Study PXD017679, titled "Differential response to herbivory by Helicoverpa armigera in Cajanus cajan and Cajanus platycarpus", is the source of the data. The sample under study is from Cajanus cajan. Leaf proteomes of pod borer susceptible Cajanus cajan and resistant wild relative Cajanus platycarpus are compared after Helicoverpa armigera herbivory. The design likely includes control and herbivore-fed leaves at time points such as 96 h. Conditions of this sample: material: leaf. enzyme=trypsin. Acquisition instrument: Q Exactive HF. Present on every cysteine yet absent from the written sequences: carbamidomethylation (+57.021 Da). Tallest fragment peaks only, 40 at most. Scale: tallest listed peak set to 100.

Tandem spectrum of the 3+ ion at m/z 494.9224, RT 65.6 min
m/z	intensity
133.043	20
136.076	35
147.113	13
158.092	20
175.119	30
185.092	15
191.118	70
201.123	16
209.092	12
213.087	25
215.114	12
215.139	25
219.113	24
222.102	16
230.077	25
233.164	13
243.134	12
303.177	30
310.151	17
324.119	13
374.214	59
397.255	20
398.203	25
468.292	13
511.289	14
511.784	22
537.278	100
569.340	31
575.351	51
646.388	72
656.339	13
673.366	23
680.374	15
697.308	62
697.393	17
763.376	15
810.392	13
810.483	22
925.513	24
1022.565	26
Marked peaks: Imm-C(cam) at 133.043, Imm-Y at 136.076, y1-NH3 at 158.092, y1 at 175.119, y2-NH3 at 215.114, y3 at 303.177, y4 at 374.214, internal PSVN at 398.203, internal PSVNL at 511.289, y5 at 537.278, b6-NH3 at 656.339, b6 at 673.366, y6 at 697.308, y7 at 810.392
Possible sequences: {"KFPSVNLCYAAGR": 0.99}
Monoisotopic mass: 1481.7449 Da
Intensity explained: 42%
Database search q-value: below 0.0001
Source protein: 1-deoxy-D-xylulose-5-phosphate reductoisomerase (KK1_043698, A0A151QY97)
Residues: 384-396
Precursor neutral mass: 1481.745 Da
Order not fixed by the main ion series: K1-N6, A11-G12